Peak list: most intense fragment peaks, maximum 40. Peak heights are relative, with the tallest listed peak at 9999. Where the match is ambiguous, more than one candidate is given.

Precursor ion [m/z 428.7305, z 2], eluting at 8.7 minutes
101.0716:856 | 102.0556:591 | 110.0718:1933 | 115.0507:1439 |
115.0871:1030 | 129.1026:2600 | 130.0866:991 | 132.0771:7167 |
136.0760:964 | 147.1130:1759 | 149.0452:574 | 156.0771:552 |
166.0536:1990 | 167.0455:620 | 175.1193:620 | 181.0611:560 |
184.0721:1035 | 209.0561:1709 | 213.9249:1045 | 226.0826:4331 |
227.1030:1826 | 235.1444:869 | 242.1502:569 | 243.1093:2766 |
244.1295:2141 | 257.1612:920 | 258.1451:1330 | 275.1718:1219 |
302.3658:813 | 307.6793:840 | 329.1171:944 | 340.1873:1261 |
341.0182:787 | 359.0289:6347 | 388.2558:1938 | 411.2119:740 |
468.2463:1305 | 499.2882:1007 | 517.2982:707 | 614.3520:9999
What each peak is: 101.0716: imm Q, 102.0556: imm E, 129.1026: y1-H2O, 130.0866: y1-NH3, 147.1130: y1, 226.0826: b2-NH3, 243.1093: b2, 257.1612: y2-H2O, 258.1451: y2-NH3, 275.1718: y2, 307.6793: y5++, 340.1873: int(PEI), 388.2558: y3, 468.2463: int(QPEI), 499.2882: y4-H2O, 517.2982: y4, 614.3520: y5
Rank 1: NQPEIQK
Est. probability: 99%
Formula: C36H61N11O13
Matched intensity: 49%
Bond coverage: 5 of 6
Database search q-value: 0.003
Observed mass: 855.446 Da
Specificity: one end was not made by the enzyme
Residues the ladder does not order: N1-Q2

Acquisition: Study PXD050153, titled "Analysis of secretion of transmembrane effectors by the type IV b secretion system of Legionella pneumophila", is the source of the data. This sample is of Legionella pneumophila origin. Peptides were produced with trypsin as the protease. Fragmentation by HCD; spectra measured on Q Exactive.